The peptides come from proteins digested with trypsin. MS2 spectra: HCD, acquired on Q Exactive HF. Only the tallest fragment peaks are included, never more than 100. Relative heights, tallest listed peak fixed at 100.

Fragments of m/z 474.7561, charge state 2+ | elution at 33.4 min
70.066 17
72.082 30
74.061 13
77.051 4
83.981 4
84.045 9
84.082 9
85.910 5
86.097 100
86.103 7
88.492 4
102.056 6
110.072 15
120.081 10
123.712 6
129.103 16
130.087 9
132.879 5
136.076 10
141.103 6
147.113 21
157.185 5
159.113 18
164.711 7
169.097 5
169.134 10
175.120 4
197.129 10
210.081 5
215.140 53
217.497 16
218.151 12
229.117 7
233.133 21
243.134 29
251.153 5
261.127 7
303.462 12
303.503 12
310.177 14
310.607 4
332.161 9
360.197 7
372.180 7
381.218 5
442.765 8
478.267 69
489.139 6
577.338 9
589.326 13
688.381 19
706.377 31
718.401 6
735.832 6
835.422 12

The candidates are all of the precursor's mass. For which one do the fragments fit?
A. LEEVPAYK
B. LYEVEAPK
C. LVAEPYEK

A, which is LEEVPAYK. How many b and y ions match? 9 for A, 2 for B and 2 for C.

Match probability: 99%
Peak labels: 86.097: immonium L/I; 478.267: y4; 215.140: a2; 706.377: y6; 72.082: immonium V; 243.134: b2; 147.113: y1; 70.066: immonium P; 129.103: y1-H2O; 310.177: y2; 835.422: y7; 136.076: immonium Y; 197.129: int(VP); 169.134: int(VP-CO); 130.087: y1-NH3; 332.161: int(PAY); 84.082: immonium K-NH3; 577.338: y5; 84.045: immonium E-H2O; 372.180: b3; 229.117: int(EV); 141.103: int(PA-CO); 102.056: immonium E; 381.218: y3; 169.097: int(PA)